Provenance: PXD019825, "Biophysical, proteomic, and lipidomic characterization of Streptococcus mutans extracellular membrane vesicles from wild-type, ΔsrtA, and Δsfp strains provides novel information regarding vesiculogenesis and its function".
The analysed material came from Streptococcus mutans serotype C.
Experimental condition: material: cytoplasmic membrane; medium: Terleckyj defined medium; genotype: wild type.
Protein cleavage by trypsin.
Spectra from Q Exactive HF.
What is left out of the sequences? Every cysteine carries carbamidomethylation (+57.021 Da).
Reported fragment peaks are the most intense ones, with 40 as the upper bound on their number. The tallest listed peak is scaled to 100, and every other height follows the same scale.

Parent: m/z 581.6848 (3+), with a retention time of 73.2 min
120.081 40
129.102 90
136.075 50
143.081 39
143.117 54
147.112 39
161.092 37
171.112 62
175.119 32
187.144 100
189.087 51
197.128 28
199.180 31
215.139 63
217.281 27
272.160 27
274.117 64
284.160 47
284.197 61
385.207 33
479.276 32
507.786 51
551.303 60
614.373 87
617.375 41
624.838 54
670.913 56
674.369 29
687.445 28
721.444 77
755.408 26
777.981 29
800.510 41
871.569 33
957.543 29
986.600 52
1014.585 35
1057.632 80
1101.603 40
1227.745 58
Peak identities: 147.11 (y1 +K); 687.45 (y6); 871.57 (y8 +AL); 986.60 (y9 +D); 1057.63 (y10 +A); 1227.75 (y12 +GL); 614.37 (y12^2+); 670.91 (y13^2+ +I); 721.44 (y14^2+ +T); 777.98 (y15^2+ +I); 189.09 (b2 +ST); 129.10 (y1-18); 284.16 (b3-18); 385.21 (b4-18); 161.09 (a2); 272.16 (int TIG)
Best hit: STITIGLADALNKIGKK
Conf.: confident, 99%
Competing matches: none
Molecular formula: C77H139N21O24
Share of listed intensity explained: 43%
Backbone bonds with an ion: 9 of 16
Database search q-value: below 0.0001
Protein's organism: Streptococcus mutans
Order taken from the database: S1-T2, G6-L7, A10-L11, N12-K16
Probably mixed in: GLLIVFSGPSGVGKGTVR, charge 3, m/z 582.01; its peaks: 171.11 (b2); 175.12 (y1); 284.20 (b3); 617.38 (y6); 957.54 (y10); 1101.60 (y12)